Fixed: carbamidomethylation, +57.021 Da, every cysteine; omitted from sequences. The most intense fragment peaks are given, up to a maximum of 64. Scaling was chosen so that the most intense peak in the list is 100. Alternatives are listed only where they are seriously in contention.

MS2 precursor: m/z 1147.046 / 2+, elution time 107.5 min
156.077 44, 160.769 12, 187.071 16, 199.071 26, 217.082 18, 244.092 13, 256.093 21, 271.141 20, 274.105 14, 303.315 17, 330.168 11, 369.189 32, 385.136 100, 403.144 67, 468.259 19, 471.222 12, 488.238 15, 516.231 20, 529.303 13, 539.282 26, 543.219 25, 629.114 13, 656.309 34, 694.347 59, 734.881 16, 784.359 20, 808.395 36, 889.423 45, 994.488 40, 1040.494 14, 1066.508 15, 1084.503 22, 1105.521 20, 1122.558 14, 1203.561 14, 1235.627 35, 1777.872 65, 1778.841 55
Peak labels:
156.077: y1+
369.189: y3+
468.259: y4+
694.347: y6+
808.395: y7+
994.488: y9+
1122.558: y10+
1235.627: y11+
1777.872: y16+
889.423: y16++
187.071: b2+
274.105: b3+
403.144: b4+
516.231: b5+
1105.521: y10-NH3+
256.093: b3-H2O+
385.136: b4-H2O+
488.238: a5+
199.071: int SE-H2O
217.082: int SE
330.168: int SEI
539.282: int PEVNV
656.309: int PEGCVL
Match: DASEIPEGCVLQSVNPEVNVH - very high
Modified residues: only the fixed ones; Elemental formula: C96H153N27O36S; Theoretical neutral mass: 2292.0692 Da; Order not shown by the fragments: D1-A2, P6-V10, S13-V14, P16-E17, N19-V20

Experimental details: Digestion: trypsin. Fragmentation used: HCD.